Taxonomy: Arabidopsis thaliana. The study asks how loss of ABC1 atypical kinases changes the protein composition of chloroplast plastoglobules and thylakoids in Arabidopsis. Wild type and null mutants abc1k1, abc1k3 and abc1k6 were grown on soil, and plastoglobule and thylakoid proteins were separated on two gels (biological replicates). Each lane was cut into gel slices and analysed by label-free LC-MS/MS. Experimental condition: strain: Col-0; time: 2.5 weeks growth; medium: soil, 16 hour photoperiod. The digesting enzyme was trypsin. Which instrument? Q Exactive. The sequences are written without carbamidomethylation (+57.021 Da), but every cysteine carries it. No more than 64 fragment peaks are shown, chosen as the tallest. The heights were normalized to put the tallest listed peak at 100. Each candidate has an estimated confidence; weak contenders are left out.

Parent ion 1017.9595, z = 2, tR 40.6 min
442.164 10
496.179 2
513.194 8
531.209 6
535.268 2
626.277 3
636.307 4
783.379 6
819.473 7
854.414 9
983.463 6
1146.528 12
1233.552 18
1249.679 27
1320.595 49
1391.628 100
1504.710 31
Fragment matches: 535.27 is y4, 636.31 is y5, 783.38 is y6, 854.41 is y7, 983.46 is y8, 1146.53 is y9, 1233.55 is y10, 1320.60 is y11, 1391.63 is y12, 1504.71 is y13, 531.21 is b5, 442.16 is b4-H2O, 513.19 is b5-H2O, 626.28 is b6-H2O
Peptide matches:
  ETNDAIASSYEAFTSWSR (prob. 99%)
PTMs: none | Formula: C88H127N23O33 | Matched intensity: 88% | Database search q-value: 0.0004 | Order not fixed by the main ion series: E1-A5, S15-R18